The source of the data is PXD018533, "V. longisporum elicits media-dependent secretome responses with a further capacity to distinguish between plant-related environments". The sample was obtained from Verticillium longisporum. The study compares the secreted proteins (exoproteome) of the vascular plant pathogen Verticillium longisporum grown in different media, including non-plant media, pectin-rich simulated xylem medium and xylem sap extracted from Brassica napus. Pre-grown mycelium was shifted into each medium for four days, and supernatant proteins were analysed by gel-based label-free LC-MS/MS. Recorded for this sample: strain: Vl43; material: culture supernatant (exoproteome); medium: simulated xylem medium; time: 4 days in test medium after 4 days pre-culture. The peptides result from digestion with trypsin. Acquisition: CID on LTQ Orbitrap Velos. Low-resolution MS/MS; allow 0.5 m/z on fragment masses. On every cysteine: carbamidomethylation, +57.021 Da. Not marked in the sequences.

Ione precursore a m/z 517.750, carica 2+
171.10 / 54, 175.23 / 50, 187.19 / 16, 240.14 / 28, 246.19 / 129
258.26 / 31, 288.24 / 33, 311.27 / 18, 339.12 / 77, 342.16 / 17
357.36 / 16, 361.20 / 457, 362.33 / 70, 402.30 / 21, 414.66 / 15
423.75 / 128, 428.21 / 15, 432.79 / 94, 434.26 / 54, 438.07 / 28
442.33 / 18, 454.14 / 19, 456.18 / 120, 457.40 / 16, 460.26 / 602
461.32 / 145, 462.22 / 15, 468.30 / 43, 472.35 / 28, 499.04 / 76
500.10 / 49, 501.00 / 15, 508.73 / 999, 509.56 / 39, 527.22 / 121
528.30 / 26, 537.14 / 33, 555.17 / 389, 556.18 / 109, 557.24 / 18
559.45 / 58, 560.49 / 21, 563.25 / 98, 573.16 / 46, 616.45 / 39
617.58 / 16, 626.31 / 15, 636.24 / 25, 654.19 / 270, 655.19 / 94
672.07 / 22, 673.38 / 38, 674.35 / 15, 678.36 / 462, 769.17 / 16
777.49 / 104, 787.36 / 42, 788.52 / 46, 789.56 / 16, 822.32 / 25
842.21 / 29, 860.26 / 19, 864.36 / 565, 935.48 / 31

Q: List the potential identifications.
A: VASVDECVR
How sure: confident, 99%

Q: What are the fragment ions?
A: b2 at 171.10; y1 at 175.23; b3-H2O at 240.14; b3 at 258.26; y7-H2O++ at 423.75; y7++ at 432.79; y3 at 434.26; y8++ at 468.30; b5 at 472.35; precursor-H2O++ at 508.73; y4 at 563.25; y5 at 678.36; y6 at 777.49; y7 at 864.36; y8 at 935.48

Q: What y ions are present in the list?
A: y1, y3, y4, y5, y6, y7 and y8.

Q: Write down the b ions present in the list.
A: b2, b3 and b5.

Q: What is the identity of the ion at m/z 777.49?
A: m/z 777.49 is y6: the last 6 residues (VDECVR), charge 1+.